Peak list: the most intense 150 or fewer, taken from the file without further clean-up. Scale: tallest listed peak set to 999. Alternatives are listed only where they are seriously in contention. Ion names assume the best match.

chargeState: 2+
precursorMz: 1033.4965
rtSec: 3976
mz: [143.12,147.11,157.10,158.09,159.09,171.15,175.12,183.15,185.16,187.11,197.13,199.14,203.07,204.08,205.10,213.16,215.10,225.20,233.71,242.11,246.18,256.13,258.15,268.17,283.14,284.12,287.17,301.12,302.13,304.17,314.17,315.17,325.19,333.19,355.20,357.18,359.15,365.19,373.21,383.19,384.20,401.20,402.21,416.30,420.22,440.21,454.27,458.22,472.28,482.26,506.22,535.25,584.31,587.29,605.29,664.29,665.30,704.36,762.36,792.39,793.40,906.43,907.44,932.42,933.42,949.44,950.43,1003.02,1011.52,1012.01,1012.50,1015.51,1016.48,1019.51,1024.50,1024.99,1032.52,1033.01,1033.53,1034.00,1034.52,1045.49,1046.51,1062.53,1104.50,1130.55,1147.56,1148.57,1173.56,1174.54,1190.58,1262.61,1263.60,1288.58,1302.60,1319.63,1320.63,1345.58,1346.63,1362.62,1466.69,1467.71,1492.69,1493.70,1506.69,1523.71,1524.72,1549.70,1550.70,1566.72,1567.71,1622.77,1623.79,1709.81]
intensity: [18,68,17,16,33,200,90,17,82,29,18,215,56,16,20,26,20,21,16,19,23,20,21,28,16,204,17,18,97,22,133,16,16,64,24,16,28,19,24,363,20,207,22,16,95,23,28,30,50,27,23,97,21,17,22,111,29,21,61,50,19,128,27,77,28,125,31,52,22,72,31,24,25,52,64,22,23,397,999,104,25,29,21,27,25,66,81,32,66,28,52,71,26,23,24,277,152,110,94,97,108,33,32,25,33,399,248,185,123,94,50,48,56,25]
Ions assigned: none made
Hits: unknown

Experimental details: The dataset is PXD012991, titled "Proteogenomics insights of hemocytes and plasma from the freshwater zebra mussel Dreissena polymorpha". Origin (species): Dreissena polymorpha. Proteolytic enzyme: trypsin. The peptides were measured on Q Exactive.